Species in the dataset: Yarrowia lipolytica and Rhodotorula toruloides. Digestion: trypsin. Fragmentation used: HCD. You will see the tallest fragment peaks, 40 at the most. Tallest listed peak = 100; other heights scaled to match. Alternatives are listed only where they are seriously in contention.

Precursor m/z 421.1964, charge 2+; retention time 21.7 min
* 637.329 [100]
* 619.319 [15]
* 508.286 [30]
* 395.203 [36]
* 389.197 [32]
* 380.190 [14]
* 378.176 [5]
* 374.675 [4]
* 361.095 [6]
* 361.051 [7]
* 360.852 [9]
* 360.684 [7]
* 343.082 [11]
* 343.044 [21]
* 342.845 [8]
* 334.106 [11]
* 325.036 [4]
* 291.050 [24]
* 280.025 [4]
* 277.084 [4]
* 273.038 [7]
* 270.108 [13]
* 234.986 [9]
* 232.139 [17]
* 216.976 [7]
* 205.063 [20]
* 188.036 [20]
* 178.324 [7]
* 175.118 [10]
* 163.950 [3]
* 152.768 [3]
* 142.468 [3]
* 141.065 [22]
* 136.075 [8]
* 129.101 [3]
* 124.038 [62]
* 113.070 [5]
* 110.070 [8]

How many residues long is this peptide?
7 residues.

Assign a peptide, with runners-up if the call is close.
GM[Oxidation]ELYGR [0.99]

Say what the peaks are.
[(136.08, "imm. Y"), (141.07, "b2-CH4SO"), (175.12, "y1"), (205.06, "b2"), (232.14, "y2"), (270.11, "b3-CH4SO"), (277.08, "internal M[Oxidation]E"), (334.11, "b3"), (378.18, "y3-NH3"), (389.20, "p-CH4SO(2+)"), (395.20, "y3"), (508.29, "y4"), (619.32, "y5-H2O"), (637.33, "y5")]

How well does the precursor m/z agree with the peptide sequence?
With a calculated m/z of 421.1973, the error comes to -2.1 ppm.

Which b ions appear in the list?
b2 and b3.

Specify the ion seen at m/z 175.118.
mz=175.118; ion=y1; description=the last residue (R), charge 1+